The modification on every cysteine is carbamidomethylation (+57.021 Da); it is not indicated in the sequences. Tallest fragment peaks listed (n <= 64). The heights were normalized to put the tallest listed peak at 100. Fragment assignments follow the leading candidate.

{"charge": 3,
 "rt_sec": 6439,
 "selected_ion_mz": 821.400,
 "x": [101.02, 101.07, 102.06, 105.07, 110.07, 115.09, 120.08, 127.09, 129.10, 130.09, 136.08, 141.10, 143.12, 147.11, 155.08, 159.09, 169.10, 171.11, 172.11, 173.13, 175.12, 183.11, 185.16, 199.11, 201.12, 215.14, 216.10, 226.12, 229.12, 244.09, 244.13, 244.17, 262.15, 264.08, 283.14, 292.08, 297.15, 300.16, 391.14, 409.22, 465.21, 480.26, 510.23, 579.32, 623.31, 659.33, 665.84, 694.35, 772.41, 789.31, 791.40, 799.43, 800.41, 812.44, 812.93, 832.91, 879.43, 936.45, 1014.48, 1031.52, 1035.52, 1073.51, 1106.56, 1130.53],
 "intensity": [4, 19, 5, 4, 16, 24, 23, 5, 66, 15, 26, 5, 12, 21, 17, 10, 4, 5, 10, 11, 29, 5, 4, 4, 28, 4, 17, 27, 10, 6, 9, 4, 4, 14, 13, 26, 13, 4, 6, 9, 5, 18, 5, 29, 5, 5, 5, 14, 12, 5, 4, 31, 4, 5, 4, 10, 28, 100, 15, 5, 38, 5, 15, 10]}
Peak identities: y1 +R (175.12), y2 +S (262.15), y3 +F (409.22), y4 +A (480.26), y5 +V (579.32), y6 +D (694.35), y8 +GQ (879.43), y9 +G (936.45), y10 +V (1035.52), y11 +A (1106.56), b2 +SQ (216.10), b6 (659.33), b7 +L (772.41), b10 +DGE (1073.51), b11 +G (1130.53), internal GEG (244.09), internal Q(+0.98)AV (300.16), immonium Q (101.07), immonium E (102.06), immonium F (120.08)
Candidate: SQDKSLLDGEGPQ(+0.98)AVGGQDVAFSR [tentative]; or SQDKSLLDGEGPQAVGGQDVAFSR with an M+1 precursor [tentative]
The 1 Da shift has two readings: isotope or deamidation.
Protein match: SH3 and PX domain-containing protein 2B (SH3PXD2B, A1X283)
Residues: 675-698
Protein's organism: Homo sapiens
Measured neutral mass: 2461.178 Da

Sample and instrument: Taxon: Homo sapiens. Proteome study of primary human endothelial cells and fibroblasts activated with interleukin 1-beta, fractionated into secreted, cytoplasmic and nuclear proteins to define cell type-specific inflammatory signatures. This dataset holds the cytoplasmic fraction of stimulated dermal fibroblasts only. The sample: material: primary fibroblasts; treatment: interleukin 1-beta; extract: cytoplasmic fraction; method: Q Exactive, data-dependent, label-free. The digesting enzyme was trypsin. Peptides were fragmented with HCD.